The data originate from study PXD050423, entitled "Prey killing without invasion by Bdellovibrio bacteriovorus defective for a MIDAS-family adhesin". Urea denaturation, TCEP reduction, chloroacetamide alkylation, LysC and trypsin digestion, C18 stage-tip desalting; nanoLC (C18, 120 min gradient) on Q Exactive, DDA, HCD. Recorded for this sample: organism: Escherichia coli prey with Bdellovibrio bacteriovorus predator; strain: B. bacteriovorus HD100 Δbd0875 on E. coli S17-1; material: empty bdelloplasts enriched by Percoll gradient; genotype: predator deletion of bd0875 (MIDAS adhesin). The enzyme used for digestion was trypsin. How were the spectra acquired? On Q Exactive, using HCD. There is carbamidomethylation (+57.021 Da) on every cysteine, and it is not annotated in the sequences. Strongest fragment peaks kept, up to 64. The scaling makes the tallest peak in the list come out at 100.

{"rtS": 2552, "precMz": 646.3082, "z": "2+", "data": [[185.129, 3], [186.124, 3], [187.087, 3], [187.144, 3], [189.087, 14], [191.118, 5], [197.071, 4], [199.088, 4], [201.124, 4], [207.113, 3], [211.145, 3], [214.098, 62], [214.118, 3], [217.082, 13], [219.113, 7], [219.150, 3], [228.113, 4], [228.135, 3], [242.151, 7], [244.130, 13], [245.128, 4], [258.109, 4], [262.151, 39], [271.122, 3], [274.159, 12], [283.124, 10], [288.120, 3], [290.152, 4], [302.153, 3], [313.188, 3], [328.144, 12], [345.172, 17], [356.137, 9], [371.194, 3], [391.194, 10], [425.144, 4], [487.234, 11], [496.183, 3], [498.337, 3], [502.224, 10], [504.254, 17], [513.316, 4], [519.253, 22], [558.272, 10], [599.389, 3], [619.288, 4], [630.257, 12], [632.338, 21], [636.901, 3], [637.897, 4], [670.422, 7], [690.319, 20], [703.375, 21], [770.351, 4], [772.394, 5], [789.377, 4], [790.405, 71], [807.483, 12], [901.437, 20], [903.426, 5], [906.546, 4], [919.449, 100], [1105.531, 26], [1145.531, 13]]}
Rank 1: WWESALQESR (99%)
Elemental formula: C58H82N16O18; Theoretical neutral mass: 1290.5993 Da; Precursor mass error: +2.0 ppm; Intensity explained: 53%; Bond coverage: 8 of 9; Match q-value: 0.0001; Neutral mass: 1290.602 Da
Peak annotations: 185.129 (internal AL); 189.087 (internal ES-CO); 217.082 (internal ES); 242.151 (internal LQ); 245.128 (y2-NH3); 258.109 (internal QE); 262.151 (y2); 288.120 (internal ESA); 313.188 (internal ALQ); 345.172 (a2); 371.194 (internal LQE); 391.194 (y3); 502.224 (y4-NH3); 519.253 (y4); 632.338 (y5); 703.375 (y6); 772.394 (y7-H2O); 790.405 (y7); 919.449 (y8); 1105.531 (y9)